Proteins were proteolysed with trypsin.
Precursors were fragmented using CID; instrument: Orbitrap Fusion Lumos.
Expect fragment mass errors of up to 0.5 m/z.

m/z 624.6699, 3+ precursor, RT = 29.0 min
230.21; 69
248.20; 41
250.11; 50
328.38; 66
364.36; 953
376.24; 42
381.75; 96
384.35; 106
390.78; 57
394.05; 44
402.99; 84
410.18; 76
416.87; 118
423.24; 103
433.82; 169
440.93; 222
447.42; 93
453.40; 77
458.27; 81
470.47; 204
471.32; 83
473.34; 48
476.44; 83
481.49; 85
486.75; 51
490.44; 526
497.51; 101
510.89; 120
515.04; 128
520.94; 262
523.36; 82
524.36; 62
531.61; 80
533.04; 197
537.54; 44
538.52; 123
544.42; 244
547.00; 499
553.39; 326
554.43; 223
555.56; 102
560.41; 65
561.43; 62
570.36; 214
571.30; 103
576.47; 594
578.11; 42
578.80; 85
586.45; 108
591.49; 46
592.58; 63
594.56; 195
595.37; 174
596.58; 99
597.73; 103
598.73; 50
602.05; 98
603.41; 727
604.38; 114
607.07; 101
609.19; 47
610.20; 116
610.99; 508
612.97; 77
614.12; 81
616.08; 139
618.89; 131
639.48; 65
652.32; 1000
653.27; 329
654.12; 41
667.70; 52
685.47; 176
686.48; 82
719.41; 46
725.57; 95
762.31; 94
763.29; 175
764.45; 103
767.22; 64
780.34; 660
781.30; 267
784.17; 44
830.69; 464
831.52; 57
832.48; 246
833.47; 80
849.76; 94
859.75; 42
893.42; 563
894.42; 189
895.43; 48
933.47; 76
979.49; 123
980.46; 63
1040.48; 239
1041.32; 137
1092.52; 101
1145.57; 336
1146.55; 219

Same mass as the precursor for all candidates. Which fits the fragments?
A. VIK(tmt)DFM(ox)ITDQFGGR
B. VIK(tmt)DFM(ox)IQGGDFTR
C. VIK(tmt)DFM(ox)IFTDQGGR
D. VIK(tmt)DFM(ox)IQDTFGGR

Answer B: VIK(tmt)DFM(ox)IQGGDFTR.

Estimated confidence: 99%
Ion assignments: 390.78 = y7++, 416.87 = b5++, 423.24 = y3, 447.42 = y8++, 490.44 = b6++, 520.94 = y9++, 547.00 = b7++, 553.39 = b3-NH3, 570.36 = b3, 571.30 = b3 13C, 594.56 = y10++, 610.99 = b8++, 618.89 = precursor-H2O+++, 639.48 = b9++, 652.32 = y6, 653.27 = y6 13C, 685.47 = b4, 686.48 = b4 13C, 725.57 = b11++, 763.29 = y7-NH3, 764.45 = y7-NH3 13C, 780.34 = y7, 781.30 = y7 13C, 830.69 = y12++, 832.48 = b5, 833.47 = b5 13C, 849.76 = b13++, 893.42 = y8, 894.42 = y8 13C, 979.49 = b6, 980.46 = b6 13C, 1040.48 = y9, 1041.32 = y9 13C, 1092.52 = b7